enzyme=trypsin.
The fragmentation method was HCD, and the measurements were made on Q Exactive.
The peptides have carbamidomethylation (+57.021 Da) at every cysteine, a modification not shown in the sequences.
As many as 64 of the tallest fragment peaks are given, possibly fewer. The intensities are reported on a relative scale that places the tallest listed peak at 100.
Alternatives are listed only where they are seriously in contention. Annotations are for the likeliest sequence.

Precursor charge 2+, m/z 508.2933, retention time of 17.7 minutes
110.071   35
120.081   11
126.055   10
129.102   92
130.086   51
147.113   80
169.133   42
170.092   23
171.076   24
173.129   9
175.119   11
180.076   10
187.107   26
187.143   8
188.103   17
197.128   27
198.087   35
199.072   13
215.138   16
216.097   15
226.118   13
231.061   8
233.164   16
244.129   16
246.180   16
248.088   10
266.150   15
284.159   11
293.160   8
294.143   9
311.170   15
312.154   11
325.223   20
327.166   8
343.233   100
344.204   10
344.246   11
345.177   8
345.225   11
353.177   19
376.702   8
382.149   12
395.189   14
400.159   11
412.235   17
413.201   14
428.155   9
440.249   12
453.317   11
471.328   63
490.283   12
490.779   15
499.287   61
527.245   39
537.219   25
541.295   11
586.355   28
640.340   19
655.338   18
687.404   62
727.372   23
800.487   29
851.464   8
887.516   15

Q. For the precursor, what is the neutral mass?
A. Using (m/z − 1.00728) × 2, the mass is 1014.572 Da.

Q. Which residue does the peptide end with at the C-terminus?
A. It is lysine (K).

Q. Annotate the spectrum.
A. y3 = 343.233, y1-H2O = 129.102, y1 = 147.113, y4 = 471.328, y6 = 687.404, prec-H2O 2+ = 499.287, y1-NH3 = 130.086, int(PV-CO) = 169.133, b5-H2O = 527.245, b2-H2O = 198.087, y7 = 800.487, y5 = 586.355, int(PV) = 197.128, y3-H2O = 325.223, b6-H2O = 655.338, a2 = 188.103, int(DK) = 244.129, int(LT) = 215.138, y2 = 246.180, y8 = 887.516, b2 = 216.097, b3-H2O = 311.170, b4-NH3 = 413.201, b2-NH3 = 199.072, int(DKPV) = 440.249, b3-NH3 = 312.154, y4-H2O = 453.317, y6 2+ = 344.204, b7-H2O 2+ = 376.702, int(TDK) = 345.177, b8-H2O = 851.464, int(LT-CO) = 187.143, int(TDK-H2O) = 327.166

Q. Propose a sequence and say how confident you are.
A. QSLTDKPVK
Confidence: 99%